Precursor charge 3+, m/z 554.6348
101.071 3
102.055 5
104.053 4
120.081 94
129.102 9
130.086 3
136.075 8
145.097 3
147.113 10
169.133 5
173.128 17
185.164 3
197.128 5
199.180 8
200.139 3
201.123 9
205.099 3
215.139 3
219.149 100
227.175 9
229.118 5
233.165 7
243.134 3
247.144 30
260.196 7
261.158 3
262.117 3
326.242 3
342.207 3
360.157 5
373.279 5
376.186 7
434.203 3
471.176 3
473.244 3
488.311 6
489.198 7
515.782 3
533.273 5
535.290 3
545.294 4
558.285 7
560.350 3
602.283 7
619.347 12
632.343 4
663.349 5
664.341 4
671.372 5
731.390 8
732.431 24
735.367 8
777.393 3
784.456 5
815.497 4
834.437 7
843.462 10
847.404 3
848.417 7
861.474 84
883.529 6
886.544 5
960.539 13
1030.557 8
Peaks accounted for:
* 147.11 = y1
* 535.29 = y5
* 664.34 = y6
* 735.37 = y7
* 834.44 = y8
* 1030.56 = y10
* 515.78 = y10++
* 434.20 = b4
* 533.27 = b5
* 632.34 = b6
* 129.10 = y1-H2O
* 130.09 = y1-NH3
* 145.10 = a2
* 102.06 = imm E
* 104.05 = imm M
* 120.08 = imm F
Likeliest peptide: TAFNVVPVVAEVTGMK
Certainty: 99%
Modifications: none
Monoisotopic mass: 1660.8858 Da
Cleavages seen: 8 of 15
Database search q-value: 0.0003
Residues whose order the peaks leave open: T1-N4, P7-V8, V12-M15
Further peaks fit a co-eluting peptide: FVELMDILK/2 at m/z 554.31, with b2 247.14, y2 260.20, y3 373.28, b3 376.19, y5 619.35, y6 732.43, b7 848.42, y7 861.47, y8 960.54

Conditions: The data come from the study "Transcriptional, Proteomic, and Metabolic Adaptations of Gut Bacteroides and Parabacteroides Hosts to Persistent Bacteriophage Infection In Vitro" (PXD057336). The digesting enzyme was trypsin. Instrument: Orbitrap Exploris 480 (fragmentation by HCD).